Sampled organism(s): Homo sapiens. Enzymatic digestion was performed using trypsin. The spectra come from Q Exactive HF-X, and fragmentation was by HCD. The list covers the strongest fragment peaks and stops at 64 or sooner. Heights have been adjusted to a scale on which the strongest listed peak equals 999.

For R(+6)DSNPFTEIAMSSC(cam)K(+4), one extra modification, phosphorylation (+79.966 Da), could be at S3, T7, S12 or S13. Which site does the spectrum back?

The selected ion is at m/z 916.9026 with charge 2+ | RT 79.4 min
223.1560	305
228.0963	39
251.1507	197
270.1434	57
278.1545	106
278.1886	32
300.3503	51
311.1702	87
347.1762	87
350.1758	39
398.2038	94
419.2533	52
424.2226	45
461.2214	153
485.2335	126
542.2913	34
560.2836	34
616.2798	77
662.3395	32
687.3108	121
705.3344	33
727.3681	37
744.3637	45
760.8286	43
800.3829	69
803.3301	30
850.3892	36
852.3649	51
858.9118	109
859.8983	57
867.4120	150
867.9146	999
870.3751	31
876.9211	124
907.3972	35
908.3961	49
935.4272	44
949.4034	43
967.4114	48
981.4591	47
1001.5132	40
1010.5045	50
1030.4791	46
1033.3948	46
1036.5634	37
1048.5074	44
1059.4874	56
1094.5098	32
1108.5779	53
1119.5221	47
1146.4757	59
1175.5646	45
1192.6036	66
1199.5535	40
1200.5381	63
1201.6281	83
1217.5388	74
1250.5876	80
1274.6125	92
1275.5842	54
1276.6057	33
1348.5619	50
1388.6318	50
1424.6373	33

The modification is on S3: R(+6)DS(ph)NPFTEIAMSSC(cam)K(+4). The modification must be on S3, not on T7, to fit y9 at 1030.4791, y11 at 1274.6125 and y12 at 1388.6318. The fragment evidence, y4 at 485.2335, y6 at 687.3108 and y11 at 1274.6125, agrees with S3 but not with S12. Take y3 at 398.2038, y4 at 485.2335 and y6 at 687.3108: this evidence fits S3 and not S13.

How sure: 99%
Peaks accounted for:
311.1702: y2
398.2038: y3
485.2335: y4
616.2798: y5
687.3108: y6
800.3829: y7
1030.4791: y9
1274.6125: y11
1388.6318: y12
278.1545: b2
803.3301: b6
1033.3948: b8
1146.4757: b9
1217.5388: b10
1348.5619: b11
347.1762: b3-H3PO4
461.2214: b4-H3PO4
705.3344: b6-H3PO4
935.4272: b8-H3PO4
1048.5074: b9-H3PO4
560.2836: b10-H3PO4++
1250.5876: b11-H3PO4
1424.6373: b13-H3PO4
867.9146: prec-H3PO4++
908.3961: prec-NH3++